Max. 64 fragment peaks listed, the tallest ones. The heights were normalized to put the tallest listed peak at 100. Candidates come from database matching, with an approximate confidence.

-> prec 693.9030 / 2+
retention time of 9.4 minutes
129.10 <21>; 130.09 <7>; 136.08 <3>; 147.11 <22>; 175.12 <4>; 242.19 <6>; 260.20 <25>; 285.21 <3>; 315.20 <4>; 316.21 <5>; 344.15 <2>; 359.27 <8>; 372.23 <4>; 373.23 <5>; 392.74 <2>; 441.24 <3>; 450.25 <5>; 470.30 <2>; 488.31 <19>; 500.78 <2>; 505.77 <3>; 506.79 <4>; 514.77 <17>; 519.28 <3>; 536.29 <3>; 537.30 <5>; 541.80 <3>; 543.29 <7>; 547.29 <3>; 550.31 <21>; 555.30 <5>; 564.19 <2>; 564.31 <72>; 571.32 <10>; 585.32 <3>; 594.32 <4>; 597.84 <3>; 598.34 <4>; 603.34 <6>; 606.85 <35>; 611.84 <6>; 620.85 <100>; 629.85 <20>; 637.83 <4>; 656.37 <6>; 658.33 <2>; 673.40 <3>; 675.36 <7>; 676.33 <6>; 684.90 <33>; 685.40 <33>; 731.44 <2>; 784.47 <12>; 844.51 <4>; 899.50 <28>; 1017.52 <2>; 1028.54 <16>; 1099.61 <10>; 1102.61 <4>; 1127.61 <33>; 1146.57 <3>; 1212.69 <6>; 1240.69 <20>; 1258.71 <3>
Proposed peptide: KREELKDEVIK
Conf.: firm
Mods: none
Elemental formula: C60H107N17O20
Precursor mass error: +2.6 ppm
Backbone bonds with an ion: 9 of 10
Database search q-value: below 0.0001
Observed mass: 1385.791 Da
Order not shown by the fragments: none
Fragment assignments:
y1-H2O+ 129.10
y1-NH3+ 130.09
y1+ 147.11
y2-H2O+ 242.19
y2+ 260.20
b2+ 285.21
int DEV 344.15
y3+ 359.27
b6++ 392.74
b7-H2O++ 441.24
b7++ 450.25
y4-H2O+ 470.30
y4+ 488.31
b8-H2O++ 505.77
b8++ 514.77
b4+ 543.29
b9-H2O++ 555.30
b9++ 564.31
y5-H2O+ 585.32
y5+ 603.34
b10-H2O++ 611.84
b10++ 620.85
y10++ 629.85
b5+ 656.37
prec-H2O++ 684.90
prec-NH3++ 685.40
y6+ 731.44
b6+ 784.47
y7+ 844.51
b7+ 899.50
b8+ 1028.54
a9+ 1099.61
y9+ 1102.61
b9+ 1127.61
a10+ 1212.69
b10+ 1240.69
y10+ 1258.71

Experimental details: Species listed for the study: Nitratidesulfovibrio vulgaris str. Hildenborough and Methanococcus maripaludis S2. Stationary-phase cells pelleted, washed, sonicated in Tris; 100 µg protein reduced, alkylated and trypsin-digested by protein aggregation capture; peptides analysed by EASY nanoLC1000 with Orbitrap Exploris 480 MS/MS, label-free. Sample details: treatment: monoculture; material: whole cells; medium: CCMA medium, anaerobic, 37 °C; time: stationary phase. Enzyme used for proteolysis: trypsin. For these measurements the instrument was Orbitrap Exploris 480 and fragmentation was done by HCD.